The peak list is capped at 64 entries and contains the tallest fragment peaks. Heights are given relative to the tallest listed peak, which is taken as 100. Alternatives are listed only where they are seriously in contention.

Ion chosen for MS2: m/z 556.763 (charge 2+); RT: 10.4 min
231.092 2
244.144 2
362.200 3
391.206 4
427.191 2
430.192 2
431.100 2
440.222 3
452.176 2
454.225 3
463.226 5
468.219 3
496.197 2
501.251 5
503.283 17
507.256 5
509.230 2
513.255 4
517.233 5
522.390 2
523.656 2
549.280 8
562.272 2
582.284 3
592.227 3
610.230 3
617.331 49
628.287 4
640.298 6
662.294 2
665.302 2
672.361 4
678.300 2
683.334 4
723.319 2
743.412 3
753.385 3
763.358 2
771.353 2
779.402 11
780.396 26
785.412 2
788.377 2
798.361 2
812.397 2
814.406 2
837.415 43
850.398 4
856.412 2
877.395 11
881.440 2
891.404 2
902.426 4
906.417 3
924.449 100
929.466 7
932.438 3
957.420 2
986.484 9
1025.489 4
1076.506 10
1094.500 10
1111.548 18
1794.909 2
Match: STSGYNINTR [0.99]
Formula: C45H73N15O18 | Theoretical neutral mass: 1111.5258 Da | Explained intensity: 55% | Bond coverage: 7 of 9 | Protein: Proteasome subunit beta type (PDIGIT_LOCUS14953, A0A9W4URM3) | Residues: 61-70 | Taxon: Periconia digitata
What each peak is: 496.197 = b5, 503.283 = y4, 513.255 = y9++, 592.227 = b6-H2O, 610.230 = b6, 617.331 = y5, 723.319 = b7, 763.358 = y6-NH3, 780.396 = y6, 837.415 = y7, 924.449 = y8, 1025.489 = y9

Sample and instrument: Derived from Periconia digitata. Cleaved with trypsin. Data acquired on timsTOF Pro.